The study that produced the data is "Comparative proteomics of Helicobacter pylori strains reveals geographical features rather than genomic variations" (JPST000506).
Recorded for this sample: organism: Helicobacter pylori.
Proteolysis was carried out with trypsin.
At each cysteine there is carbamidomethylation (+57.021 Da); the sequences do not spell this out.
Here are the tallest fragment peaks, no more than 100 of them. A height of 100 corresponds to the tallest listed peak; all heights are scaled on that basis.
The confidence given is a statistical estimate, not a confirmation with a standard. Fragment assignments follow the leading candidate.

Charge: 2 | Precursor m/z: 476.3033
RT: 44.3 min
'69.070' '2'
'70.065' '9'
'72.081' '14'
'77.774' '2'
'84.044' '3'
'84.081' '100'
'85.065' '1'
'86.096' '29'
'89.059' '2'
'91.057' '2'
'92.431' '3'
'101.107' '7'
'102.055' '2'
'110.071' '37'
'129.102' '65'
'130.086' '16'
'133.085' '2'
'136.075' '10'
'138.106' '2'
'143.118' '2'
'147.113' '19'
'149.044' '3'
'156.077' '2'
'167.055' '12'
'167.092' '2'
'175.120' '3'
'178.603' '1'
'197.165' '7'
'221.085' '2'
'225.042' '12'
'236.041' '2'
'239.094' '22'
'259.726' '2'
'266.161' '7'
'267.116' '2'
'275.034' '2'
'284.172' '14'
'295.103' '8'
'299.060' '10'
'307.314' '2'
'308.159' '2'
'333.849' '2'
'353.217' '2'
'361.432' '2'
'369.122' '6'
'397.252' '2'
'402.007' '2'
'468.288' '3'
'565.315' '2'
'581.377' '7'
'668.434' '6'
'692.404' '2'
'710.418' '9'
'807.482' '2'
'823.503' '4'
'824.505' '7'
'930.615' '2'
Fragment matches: 147.113 [y1+ +K] | 284.172 [y2+ +H] | 397.252 [y3+ +L] | 468.288 [y4+ +A] | 581.377 [y5+ +L] | 710.418 [y6+ +E] | 823.503 [y7+ +L] | 668.434 [b6+] | 129.102 [y1-H2O+] | 130.086 [y1-NH3+] | 266.161 [y2-H2O+] | 692.404 [y6-H2O+] | 353.217 [b3-H2O+] | 101.107 [a1+] | 84.044 [imm. E-H2O] | 84.081 [imm. K-NH3] | 86.096 [imm. L/I] | 102.055 [imm. E] | 110.071 [imm. H]
Peptide call: KLELALHK [99%]
Modifications: none
Calculated monoisotopic mass: 950.5913 Da
Intensity explained: 66%
Bond coverage: 7 of 7
Protein's organism: Helicobacter pylori
Observed mass: 950.592 Da
Order not shown by the fragments: none